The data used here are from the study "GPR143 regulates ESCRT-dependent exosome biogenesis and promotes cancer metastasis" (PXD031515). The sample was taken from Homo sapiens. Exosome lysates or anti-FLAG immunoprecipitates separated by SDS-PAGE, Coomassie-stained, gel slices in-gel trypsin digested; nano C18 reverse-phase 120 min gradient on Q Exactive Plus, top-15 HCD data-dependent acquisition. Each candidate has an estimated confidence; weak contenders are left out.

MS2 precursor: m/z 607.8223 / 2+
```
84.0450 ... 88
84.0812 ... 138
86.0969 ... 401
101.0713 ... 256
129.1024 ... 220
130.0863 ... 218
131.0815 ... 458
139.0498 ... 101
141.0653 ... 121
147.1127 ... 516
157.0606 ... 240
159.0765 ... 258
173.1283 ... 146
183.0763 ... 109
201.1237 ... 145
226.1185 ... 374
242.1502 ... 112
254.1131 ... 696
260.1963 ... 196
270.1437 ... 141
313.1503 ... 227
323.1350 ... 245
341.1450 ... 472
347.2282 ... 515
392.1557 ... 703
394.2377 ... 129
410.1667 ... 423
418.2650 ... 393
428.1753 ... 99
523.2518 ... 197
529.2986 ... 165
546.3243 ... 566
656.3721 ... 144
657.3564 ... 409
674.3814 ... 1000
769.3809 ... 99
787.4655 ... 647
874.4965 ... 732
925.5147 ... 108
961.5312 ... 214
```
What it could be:
- (ac)-SNPSIQATLNK (very strong, 98%)
Formula: C51H87N15O19; Monoisotopic mass: 1213.6303 Da; Precursor mass error: -0.2 ppm; Matched intensity: 62%; Observed mass: 1213.630 Da; Residues the ladder does not order: S1-P3, A7-N10
What each peak is:
imm. Q-NH3 84.0450
imm. K-NH3 84.0812
imm. L/I 86.0969
imm. Q 101.0713
y1-H2O+ 129.1024
y1-NH3+ 130.0863
y1+ 147.1127
int(SI-CO) 173.1283
int(SI) 201.1237
int(IQ) 242.1502
a3+ 313.1503
b3-H2O+ 323.1350
b3+ 341.1450
y7++ 394.2377
b4-H2O+ 410.1667
b4+ 428.1753
b5-H2O+ 523.2518
y5-NH3+ 529.2986
y5+ 546.3243
y6-H2O+ 656.3721
y6-NH3+ 657.3564
y6+ 674.3814
y7+ 787.4655
y8+ 874.4965